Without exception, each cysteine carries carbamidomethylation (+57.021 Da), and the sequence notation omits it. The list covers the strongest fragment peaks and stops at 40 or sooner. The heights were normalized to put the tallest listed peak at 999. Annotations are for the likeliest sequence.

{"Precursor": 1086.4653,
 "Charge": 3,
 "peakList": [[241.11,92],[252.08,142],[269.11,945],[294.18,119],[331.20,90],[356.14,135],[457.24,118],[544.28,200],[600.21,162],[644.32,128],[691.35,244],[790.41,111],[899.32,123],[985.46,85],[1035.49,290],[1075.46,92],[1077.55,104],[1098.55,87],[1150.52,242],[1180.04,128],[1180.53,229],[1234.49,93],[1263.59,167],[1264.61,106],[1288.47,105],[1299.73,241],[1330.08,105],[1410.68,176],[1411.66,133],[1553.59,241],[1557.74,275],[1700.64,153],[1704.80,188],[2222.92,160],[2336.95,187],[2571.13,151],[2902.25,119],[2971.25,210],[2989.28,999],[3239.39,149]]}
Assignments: 2989.28 = y24, 269.11 = b2, 1035.49 = y8, 1557.74 = y12, 691.35 = y5, 1150.52 = y9, 1553.59 = b13, 2971.25 = y24-H2O, 544.28 = y4, 1704.80 = y13, 2336.95 = b19, 1410.68 = y11, 1263.59 = y10, 600.21 = b5, 2222.92 = b18, 1700.64 = b14, 2571.13 = y20, 356.14 = b3, 1180.04 = y18^2, 899.32 = b8, 294.18 = y2, 2902.25 = y23, 457.24 = y3, 790.41 = y6, 1288.47 = b11, 1234.49 = b20^2, 241.11 = a2, 985.46 = y15^2
Proposed sequence: MHSEDSPDHHDHQFFFLDNMVFSYFK
Confidence: 99%
Also possible: none
Matched intensity: 79%
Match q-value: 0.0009
Protein: Hemopexin (hpx, Q6PHG2)
Location: 108-133
Observed mass: 3256.374 Da

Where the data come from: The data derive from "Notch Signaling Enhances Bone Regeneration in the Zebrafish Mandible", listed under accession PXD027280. The sample was sourced from Danio rerio. Conditions of this sample: material: regenerating mandible tissue. The enzyme used for digestion was trypsin. Spectra were acquired on Q Exactive HF. Peaks come from MaxQuant's processed lists, in which most multiply charged fragments are given as 1+.